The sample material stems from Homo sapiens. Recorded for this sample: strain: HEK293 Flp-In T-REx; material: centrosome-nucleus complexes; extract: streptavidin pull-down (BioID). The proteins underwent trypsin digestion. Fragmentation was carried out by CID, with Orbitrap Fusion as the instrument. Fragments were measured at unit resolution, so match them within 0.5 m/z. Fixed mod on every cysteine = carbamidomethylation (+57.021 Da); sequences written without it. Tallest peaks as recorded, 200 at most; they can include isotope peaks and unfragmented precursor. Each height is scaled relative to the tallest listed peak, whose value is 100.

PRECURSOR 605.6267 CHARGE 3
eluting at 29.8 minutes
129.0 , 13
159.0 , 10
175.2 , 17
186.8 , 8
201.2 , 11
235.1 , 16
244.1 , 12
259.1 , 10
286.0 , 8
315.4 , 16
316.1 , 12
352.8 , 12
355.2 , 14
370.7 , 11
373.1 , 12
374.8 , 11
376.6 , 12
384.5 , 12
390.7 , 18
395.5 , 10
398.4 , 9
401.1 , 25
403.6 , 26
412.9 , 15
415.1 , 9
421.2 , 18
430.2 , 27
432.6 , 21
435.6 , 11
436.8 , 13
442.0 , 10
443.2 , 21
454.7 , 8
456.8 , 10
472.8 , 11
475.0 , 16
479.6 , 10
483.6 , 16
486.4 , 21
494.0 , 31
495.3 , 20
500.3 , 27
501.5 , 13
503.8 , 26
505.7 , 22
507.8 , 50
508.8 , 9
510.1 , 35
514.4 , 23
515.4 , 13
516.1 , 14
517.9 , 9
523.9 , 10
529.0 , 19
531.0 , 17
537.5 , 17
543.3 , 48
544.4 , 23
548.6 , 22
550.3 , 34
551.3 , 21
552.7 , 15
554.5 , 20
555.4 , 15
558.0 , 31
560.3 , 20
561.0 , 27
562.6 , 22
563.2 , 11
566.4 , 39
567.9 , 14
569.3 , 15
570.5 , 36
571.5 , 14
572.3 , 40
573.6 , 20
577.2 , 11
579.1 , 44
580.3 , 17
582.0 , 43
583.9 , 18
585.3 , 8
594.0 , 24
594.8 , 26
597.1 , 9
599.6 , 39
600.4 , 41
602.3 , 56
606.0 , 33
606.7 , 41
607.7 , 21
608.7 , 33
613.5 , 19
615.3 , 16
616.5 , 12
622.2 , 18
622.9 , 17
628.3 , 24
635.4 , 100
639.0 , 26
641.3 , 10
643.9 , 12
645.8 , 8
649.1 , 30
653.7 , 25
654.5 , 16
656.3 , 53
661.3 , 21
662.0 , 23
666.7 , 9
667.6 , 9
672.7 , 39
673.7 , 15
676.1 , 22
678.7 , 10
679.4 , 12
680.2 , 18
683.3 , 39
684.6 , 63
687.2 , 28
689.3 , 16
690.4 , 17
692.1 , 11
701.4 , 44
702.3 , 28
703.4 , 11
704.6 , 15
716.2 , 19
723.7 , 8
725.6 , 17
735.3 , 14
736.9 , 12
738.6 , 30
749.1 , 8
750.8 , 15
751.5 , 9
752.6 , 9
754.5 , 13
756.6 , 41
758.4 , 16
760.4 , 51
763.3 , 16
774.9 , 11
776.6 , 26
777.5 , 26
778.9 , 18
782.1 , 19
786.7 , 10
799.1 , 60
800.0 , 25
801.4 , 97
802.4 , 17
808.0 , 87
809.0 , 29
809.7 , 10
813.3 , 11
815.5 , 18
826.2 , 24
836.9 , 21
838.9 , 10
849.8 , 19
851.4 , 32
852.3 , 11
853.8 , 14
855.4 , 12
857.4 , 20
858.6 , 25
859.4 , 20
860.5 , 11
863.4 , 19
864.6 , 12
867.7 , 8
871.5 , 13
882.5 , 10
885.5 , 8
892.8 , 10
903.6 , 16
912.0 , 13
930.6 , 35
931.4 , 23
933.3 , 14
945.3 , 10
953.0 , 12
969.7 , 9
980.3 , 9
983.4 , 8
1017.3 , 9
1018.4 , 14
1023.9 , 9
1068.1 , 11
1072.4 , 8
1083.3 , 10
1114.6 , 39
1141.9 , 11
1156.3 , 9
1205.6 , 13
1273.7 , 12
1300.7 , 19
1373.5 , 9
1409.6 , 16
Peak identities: y(2) 244.1 | y(4) 430.2 | y(5) 543.3 | y(7) 801.4 | y(8) 930.6 | y(10) 1114.6 | y(10)^2 558.0 | y(14)^2 808.0 | y(15)^2 858.6 | b(2) 201.2 | b(6) 701.4 | b(8) 885.5 | b(9)^2 507.8 | b(4) or b(8)^2 443.2 | b(5) or b(10)^2 572.3 | y(5) M+1 544.4 | y(7) M+1 802.4
Sequence: VTKNEEPSEEEIDAPK 99%
Modified residues: none; Formula: C76H123N19O32; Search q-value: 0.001; From protein: Nucleolar RNA helicase 2 (DDX21, Q9NR30); Residues: 114-129; Measured neutral mass: 1813.858 Da